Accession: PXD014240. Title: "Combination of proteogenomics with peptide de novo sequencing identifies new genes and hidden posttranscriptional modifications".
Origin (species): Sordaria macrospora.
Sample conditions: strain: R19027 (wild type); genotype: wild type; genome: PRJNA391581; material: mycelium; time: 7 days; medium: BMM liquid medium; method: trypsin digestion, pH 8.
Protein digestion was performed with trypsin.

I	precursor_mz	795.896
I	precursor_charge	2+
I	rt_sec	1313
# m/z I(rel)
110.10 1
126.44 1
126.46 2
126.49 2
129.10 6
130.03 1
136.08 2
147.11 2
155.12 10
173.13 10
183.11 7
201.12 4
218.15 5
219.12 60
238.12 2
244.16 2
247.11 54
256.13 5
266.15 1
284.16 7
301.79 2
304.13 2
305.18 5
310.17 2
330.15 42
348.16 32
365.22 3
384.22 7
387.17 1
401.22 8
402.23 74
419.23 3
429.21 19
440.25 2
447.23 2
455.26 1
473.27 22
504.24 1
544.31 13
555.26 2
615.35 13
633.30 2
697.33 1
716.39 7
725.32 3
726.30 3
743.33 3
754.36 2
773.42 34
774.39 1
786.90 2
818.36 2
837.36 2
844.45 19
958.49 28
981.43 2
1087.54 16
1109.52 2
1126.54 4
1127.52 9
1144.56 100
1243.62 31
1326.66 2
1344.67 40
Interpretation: M(+15.99)VTVGENAGTAAAPSAK (99%)
Calculated monoisotopic mass: 1589.7719 Da
Share of listed intensity explained: 88%
Bonds covered: 14 of 16
Taxon: Sordaria macrospora
Precursor neutral mass: 1589.777 Da
Order taken from the database: M1-V2, T10-A11
Ion assignments:
147.11 → y1
218.15 → y2
305.18 → y3
402.23 → y4
473.27 → y5
544.31 → y6
716.39 → y8
773.42 → y9
844.45 → y10
958.49 → y11
1087.54 → y12
1144.56 → y13
1243.62 → y14
1344.67 → y15
247.11 → b2
348.16 → b3
447.23 → b4
504.24 → b5
633.30 → b6
818.36 → b8
129.10 → y1-H2O
201.12 → y2-NH3
384.22 → y4-H2O
455.26 → y5-H2O
1126.54 → y13-H2O
1326.66 → y15-H2O
183.11 → b2-CH4SO
284.16 → b3-CH4SO
330.15 → b3-H2O
429.21 → b4-H2O
440.25 → b5-CH4SO
219.12 → a2
419.23 → a4
238.12 → internal APS-H2O
256.13 → internal APS